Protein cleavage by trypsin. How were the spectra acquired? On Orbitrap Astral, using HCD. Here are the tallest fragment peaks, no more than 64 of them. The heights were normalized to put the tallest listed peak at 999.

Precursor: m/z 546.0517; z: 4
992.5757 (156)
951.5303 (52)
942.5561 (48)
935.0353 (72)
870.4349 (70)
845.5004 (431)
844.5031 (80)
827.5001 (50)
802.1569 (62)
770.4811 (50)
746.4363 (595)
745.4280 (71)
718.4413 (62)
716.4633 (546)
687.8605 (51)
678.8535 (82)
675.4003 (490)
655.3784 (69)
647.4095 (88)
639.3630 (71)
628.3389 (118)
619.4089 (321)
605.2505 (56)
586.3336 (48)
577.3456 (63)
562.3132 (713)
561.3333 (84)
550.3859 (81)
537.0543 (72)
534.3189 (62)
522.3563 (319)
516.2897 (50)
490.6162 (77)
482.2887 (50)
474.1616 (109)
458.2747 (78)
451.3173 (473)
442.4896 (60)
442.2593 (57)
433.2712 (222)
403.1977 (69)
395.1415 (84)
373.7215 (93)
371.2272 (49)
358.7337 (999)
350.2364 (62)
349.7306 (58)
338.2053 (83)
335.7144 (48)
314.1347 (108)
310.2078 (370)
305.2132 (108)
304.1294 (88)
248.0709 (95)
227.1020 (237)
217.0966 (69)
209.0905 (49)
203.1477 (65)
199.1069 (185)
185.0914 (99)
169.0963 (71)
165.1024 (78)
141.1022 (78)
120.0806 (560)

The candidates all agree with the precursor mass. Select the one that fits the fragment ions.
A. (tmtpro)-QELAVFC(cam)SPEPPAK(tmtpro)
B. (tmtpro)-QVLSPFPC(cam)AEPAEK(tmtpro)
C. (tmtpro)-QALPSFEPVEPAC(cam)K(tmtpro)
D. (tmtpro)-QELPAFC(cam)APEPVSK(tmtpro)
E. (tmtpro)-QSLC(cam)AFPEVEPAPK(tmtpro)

Option A.

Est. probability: 99%
Marked peaks: {"120.0806": "Imm-F", "141.1022": "int PA-CO", "169.0963": "int PA", "185.0914": "int SP", "199.1069": "int PE-CO", "209.0905": "int PE-H2O", "227.1020": "int PE", "248.0709": "int C(cam)S", "305.2132": "whole tag", "310.2078": "y3++", "314.1347": "int SPE", "358.7337": "y4++", "433.2712": "b1", "451.3173": "y1", "474.1616": "int C(cam)SPE", "522.3563": "y2", "534.3189": "a2", "562.3132": "b2", "619.4089": "y3", "647.4095": "a3", "675.4003": "b3", "716.4633": "y4", "718.4413": "a4", "746.4363": "b4", "827.5001": "b5-H2O", "845.5004": "b5", "942.5561": "y6", "992.5757": "b6"}